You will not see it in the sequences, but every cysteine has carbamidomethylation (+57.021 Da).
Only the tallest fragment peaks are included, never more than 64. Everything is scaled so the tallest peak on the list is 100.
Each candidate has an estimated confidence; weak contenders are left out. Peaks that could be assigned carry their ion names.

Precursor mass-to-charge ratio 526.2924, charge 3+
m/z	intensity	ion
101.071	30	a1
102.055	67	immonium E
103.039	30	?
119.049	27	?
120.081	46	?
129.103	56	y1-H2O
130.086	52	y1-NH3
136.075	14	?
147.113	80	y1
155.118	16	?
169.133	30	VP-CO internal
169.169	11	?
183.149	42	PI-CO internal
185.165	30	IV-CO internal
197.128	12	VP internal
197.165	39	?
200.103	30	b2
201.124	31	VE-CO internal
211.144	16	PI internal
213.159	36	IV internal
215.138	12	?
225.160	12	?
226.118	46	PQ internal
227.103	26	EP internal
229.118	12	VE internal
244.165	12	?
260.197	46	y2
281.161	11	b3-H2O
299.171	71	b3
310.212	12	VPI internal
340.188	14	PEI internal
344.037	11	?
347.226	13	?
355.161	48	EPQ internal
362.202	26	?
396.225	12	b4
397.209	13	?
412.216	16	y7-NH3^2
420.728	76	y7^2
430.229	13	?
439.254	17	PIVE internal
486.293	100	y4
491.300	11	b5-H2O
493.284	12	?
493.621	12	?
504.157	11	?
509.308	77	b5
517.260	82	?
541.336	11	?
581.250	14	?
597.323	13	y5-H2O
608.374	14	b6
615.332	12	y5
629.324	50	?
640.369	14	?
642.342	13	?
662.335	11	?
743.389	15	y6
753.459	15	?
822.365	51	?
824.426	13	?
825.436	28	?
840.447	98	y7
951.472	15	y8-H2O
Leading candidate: QAVPIVEPQEPEIK, probability 99%
Modifications: none; Elemental formula: C71H117N17O23; Error: +2.9 ppm; Intensity explained: 67%; Cleavages seen: 11 of 13; Protein: Transcription factor 20 (TCF20, Q9UGU0); Protein positions: 1600-1613; Taxon: Homo sapiens; Observed mass: 1575.855 Da; Order not shown by the fragments: Q1-A2, P11-E12

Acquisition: Origin (species): Homo sapiens. Sample conditions: material: colorectal tissue, microdissected cells (FFPE); clinical group: adenoma. Proteins were cut into peptides with trypsin. The technique used to fragment the peptides was HCD.